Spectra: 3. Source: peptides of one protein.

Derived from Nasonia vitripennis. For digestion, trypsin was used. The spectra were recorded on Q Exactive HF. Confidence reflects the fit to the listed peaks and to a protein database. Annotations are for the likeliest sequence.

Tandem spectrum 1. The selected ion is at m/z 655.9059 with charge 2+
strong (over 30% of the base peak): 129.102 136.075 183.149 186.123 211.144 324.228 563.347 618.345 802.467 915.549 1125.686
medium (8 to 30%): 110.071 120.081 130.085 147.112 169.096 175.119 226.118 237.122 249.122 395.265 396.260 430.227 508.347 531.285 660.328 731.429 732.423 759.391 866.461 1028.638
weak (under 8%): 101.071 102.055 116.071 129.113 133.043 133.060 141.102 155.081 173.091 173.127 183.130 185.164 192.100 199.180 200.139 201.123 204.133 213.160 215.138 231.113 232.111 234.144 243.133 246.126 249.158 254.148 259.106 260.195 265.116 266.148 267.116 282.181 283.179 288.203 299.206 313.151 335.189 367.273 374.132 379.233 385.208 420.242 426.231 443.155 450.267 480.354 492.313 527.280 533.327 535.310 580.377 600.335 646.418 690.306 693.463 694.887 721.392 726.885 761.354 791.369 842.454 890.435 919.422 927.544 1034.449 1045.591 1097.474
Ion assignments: y1-H2O 129.102, y1-NH3 130.085, y1 147.112, b2-NH3 169.096, VT-CO internal 173.127, PI-CO internal 183.149, b2 186.123, VT internal 201.123, PI internal 211.144, y2 234.144, b3-NH3 266.148, b6-NH3^2 282.181, b3 283.179, PII internal 324.228, y3 335.189, b4-NH3 379.233, PSVT internal 385.208, PIIA internal 395.265, b4 396.260, b5-NH3 492.313, PIIAL internal 508.347, y11^2 563.347, b6 580.377, y6-H2O 600.335, y6 618.345, b7 693.463, y7 731.429, y8 802.467, y9 915.549, y10 1028.638, y11 1125.686
Proposed sequence: GKPIIALPSVTSK
Certainty: secure

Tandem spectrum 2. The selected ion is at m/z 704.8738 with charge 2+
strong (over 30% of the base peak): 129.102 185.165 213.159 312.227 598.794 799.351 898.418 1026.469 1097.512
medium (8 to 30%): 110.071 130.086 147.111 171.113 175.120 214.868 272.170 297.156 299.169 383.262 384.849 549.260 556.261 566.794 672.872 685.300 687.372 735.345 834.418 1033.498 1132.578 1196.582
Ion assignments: immonium H 110.071, VA internal 171.113, y1 175.120, a2 185.165, b2 213.159, y2 272.170, VAQ internal 299.169, b3 312.227, b4 383.262, y9^2 549.260, y4 556.261, y10-CH4SO^2 566.794, y10^2 598.794, precursor-CH4SO^2 672.872, y5 685.300, y6 799.351, y7-CH4SO 834.418, y7 898.418, y8 1026.469, y9 1097.512, y10-CH4SO 1132.578, y10 1196.582
Proposed sequence: VIVAQVNEHM(+15.99)PR
Certainty: secure

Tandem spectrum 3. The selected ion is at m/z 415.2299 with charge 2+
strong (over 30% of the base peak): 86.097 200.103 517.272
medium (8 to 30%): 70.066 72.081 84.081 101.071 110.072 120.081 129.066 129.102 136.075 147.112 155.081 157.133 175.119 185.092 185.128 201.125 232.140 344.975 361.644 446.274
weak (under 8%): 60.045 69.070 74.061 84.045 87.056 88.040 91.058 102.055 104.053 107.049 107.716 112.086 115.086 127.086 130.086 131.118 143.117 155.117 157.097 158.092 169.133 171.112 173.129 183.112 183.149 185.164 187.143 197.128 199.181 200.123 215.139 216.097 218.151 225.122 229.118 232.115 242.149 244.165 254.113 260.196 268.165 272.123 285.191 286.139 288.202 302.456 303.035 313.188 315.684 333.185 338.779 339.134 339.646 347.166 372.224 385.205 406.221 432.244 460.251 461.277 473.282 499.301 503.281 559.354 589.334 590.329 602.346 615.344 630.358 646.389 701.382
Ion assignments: immonium L/I 86.097, immonium D 88.040, a2 101.071, immonium R-NH3 112.086, b2 129.066, LG-CO internal 143.117, AL-CO internal 157.133, y1-NH3 158.092, LG internal 171.112, y1 175.119, AL internal 185.128, b3 200.103, LD-CO internal 201.125, LD internal 229.118, y2 232.140, ALG internal 242.149, a4 285.191, GLD internal 286.139, b4 313.188, y6^2 315.684, y3 347.166, precursor-H2O^2 406.221, y4 460.251, y5 517.272, y6 630.358
Proposed sequence: GAALGLDGR
Certainty: secure

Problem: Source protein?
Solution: Acetyl-CoA hydrolase (100116975, A0A7M7G6J4).

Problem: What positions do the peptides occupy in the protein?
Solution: VIVAQVNEHMPR (181-192), GAALGLDGR (375-383), GKPIIALPSVTSK (384-396).

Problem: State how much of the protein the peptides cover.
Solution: Out of 470 residues, 34; that is 7%.